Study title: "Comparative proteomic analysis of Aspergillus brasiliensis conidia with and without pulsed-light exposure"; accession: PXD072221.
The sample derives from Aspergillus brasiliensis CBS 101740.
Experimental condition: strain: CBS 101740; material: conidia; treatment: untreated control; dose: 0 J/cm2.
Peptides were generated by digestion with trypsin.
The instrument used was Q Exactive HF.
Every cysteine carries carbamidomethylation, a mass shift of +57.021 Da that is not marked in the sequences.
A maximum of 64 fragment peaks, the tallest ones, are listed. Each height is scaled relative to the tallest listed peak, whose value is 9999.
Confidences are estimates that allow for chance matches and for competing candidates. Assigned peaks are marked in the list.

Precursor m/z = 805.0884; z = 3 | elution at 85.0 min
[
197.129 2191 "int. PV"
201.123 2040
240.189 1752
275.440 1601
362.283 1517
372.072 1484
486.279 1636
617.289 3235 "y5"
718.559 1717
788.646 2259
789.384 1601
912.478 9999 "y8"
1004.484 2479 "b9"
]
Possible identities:
#1 LEEGLDTFVVIDGLPVVPEESR: low, 60%